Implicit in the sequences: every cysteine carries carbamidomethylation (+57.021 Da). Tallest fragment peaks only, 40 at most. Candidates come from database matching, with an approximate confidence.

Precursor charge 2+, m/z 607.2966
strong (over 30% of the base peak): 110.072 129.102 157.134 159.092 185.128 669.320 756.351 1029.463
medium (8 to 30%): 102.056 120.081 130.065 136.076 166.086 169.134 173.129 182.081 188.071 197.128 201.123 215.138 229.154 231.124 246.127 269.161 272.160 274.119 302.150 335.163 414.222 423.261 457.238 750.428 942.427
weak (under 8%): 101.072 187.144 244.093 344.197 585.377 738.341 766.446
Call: AISWSPDSTHL - 99%
PTMs: none
Formula: C54H80N14O18
Calculated mass: 1212.5775 Da
Mass error: +0.9 ppm
Backbone bonds with an ion: 6 of 10
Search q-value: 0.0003
Observed mass: 1212.579 Da
Order not shown by the fragments: A1-I2, P6-D7, S8-T9, H10-L11
Annotated peaks: 110.072 -> H immonium; 157.134 -> a2; 159.092 -> W immonium; 173.129 -> internal IS-CO; 185.128 -> b2; 201.123 -> internal IS; 269.161 -> y2; 272.160 -> b3; 274.119 -> internal SW; 335.163 -> y6²⁺; 457.238 -> y4; 669.320 -> y6; 738.341 -> y7-H2O; 756.351 -> y7; 942.427 -> y8; 1029.463 -> y9

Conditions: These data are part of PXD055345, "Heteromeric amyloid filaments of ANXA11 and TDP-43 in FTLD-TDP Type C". The sample analysed here came from Homo sapiens. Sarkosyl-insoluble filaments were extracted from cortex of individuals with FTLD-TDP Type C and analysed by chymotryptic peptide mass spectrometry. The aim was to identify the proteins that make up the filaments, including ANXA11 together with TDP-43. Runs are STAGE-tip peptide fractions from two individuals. Recorded for this sample: material: prefrontal cortex, sarkosyl-insoluble filament extract; clinical group: FTLD-TDP type C; extract: sarkosyl-insoluble, chymotrypsin digest; fraction: 3. Digestion: chymotrypsin. Mass spectrometer: Q Exactive Plus. Fragmentation method: HCD.